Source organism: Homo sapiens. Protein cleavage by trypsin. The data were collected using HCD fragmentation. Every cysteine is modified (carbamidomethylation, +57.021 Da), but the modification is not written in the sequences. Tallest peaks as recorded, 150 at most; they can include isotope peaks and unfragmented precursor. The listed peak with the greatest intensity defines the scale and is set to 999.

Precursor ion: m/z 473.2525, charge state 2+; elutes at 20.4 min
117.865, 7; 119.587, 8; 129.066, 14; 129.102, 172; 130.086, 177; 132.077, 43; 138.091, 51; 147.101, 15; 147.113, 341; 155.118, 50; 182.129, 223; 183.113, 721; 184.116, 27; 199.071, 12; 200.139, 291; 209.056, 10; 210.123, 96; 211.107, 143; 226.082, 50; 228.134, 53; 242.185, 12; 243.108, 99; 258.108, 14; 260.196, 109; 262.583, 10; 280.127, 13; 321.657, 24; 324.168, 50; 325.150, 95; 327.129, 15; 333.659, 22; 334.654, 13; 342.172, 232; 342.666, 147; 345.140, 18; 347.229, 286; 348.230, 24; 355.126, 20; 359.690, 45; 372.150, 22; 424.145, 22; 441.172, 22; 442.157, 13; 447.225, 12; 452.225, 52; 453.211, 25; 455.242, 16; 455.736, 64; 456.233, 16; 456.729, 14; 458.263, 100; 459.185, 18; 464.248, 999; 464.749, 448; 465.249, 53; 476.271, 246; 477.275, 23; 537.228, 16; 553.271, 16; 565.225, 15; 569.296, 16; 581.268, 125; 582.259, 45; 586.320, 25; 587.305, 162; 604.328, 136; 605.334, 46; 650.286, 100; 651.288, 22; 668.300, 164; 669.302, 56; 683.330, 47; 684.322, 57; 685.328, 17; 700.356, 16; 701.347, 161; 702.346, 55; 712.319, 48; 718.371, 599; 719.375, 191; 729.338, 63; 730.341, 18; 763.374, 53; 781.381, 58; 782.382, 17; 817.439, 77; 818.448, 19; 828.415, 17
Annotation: 129.102 = y1-H2O | 130.086 = y1-NH3 | 147.113 = y1 | 200.139 = a2 | 210.123 = b2-H2O | 211.107 = b2-NH3 | 228.134 = b2 | 242.185 = y2-H2O | 243.108 = internal NQ | 258.108 = internal QE | 260.196 = y2 | 324.168 = b3-H2O | 325.150 = b3-NH3 | 327.129 = internal QES-H2O | 345.140 = internal QES | 347.229 = y3 | 348.230 = y3 iso1 | 359.690 = y6²⁺ | 372.150 = internal NQE | 452.225 = b4-H2O | 453.211 = b4-NH3 | 458.263 = y4-H2O | 459.185 = internal NQES | 464.248 = precursor-H2O²⁺ | 464.749 = precursor-H2O²⁺ iso1 | 465.249 = precursor-H2O²⁺ iso2 | 476.271 = y4 | 477.275 = y4 iso1 | 581.268 = b5-H2O | 586.320 = y5-H2O | 587.305 = y5-NH3 | 604.328 = y5 | 605.334 = y5 iso1 | 668.300 = b6-H2O | 669.302 = b6-H2O iso1 | 700.356 = y6-H2O | 701.347 = y6-NH3 | 702.346 = y6-NH3 iso1 | 718.371 = y6 | 719.375 = y6 iso1 | 781.381 = b7-H2O | 782.382 = b7-H2O iso1 | 817.439 = y7 | 818.448 = y7 iso1
Likeliest peptide: QVNQESLK, 99%
PTMs: none
Chemical formula: C39H68N12O15
Calculated monoisotopic mass: 944.4927 Da
Intensity explained: 71%
Bond coverage: 7 of 7
Source protein: Interferon epsilon (IFNE, Q86WN2)
Protein positions: 33-40
Taxon: Homo sapiens
Measured neutral mass: 944.490 Da
Residues the ladder does not order: none